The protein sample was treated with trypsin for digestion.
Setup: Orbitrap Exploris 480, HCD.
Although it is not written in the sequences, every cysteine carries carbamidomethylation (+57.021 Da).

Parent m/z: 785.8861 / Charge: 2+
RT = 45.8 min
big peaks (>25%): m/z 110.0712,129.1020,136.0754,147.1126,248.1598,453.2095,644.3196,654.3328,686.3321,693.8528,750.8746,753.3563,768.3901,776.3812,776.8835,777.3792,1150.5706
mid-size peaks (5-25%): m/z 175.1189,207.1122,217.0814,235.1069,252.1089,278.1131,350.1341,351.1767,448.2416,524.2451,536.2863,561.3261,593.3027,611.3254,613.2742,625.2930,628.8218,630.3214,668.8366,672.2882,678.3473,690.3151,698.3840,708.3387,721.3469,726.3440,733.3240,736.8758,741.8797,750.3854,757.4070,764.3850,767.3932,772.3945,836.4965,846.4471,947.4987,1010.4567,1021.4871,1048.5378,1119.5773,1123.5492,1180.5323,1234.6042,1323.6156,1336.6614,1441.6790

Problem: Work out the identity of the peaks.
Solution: precursor-NH3++ 777.3792, precursor-H2O++ 776.8835, Y immonium 136.0754, y(1)-H2O+ 129.1020, y(1)+ 147.1126, y(2)+ 248.1598, a(2)+ 207.1122, y(4)+ 448.2416, y(10)++ 611.3254, y(11)++ 668.8366, b(3)+ 350.1341, b(8)+ 1010.4567, y(12)++ 750.3854, b(11)+ 1323.6156, b(9)+ 1123.5492, b(2)+ 235.1069, y(11)+ 1336.6614, y(5)+ 561.3261, y(7)+ 836.4965

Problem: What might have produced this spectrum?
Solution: AYDEQQKFIAETK
Match probability: 90%

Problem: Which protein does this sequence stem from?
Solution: Probable ATP-binding protein YbiT (EAJ06_13940, A0A415AC95, Bacteroides intestinalis), residues 262 to 274; it is shared, with other genes numbering 8.

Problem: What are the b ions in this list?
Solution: b2, b3, b8, b9 and b11.